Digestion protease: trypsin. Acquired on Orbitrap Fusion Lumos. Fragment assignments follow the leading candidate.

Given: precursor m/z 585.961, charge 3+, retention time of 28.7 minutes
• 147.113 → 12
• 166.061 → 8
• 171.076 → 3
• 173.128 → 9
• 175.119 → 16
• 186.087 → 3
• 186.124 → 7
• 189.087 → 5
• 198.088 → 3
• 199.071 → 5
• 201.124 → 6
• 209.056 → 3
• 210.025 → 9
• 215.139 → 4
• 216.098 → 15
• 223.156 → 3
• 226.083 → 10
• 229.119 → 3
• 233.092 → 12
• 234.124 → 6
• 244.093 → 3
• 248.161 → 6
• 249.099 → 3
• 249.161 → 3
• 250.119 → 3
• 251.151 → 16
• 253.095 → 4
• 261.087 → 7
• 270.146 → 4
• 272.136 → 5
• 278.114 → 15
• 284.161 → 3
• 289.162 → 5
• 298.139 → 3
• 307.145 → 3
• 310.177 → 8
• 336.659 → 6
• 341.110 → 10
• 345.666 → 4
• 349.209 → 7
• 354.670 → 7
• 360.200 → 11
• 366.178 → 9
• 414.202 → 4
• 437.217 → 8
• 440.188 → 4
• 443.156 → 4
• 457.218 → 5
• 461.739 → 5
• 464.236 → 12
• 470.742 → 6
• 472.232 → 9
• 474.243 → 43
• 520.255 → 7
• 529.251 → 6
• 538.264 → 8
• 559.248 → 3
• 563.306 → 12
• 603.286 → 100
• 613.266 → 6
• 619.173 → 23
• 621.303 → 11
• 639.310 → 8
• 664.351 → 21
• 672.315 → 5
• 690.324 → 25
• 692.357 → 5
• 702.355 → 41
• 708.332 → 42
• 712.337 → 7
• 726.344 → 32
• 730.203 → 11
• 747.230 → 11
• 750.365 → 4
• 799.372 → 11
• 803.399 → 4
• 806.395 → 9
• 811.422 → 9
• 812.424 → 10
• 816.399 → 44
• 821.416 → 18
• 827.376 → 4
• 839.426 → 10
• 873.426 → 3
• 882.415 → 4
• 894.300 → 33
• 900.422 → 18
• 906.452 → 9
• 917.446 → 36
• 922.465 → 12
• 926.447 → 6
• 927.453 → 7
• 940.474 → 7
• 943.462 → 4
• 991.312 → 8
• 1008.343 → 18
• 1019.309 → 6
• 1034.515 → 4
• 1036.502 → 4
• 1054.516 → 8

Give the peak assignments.
y5 (603.286), y7 (816.399), y4 (474.243), b7-18 (708.332), y6 (702.355), y8 (917.446), b7 (726.344), b13-17^2 (690.324), b8-18 (821.416), y8-17 (900.422), b2 (251.151), y1 (175.119), internal-TN (216.098), y13^3 (464.236), b9-18 (922.465), y7-17 (799.372), b6-18 (621.303), y3 (360.200), internal-EN-18 (226.083), b8 (839.426), internal-SI-28 (173.128), b3 (366.178), b5 (538.264), b6 (639.310), b10 (1054.516), b4 (437.217), b5-18 (520.255), b9 (940.474), b7-18^2 (354.670), b9^2 (470.742), internal-SI (201.124), internal-TS (189.087), y2 (289.162), b9-18^2 (461.739), y4-17 (457.218), y2-17 (272.136), b10-18 (1036.502), internal-IT (215.139), internal-HD (253.095), internal-VENA (414.202), internal-TS-18 (171.076), internal-TN-18 (198.088), internal-NA (186.087), a2 (223.156), internal-EN (244.093), internal-VE (229.119)

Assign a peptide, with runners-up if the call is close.
IHDATTSITNVENANR
P(correct): 0.99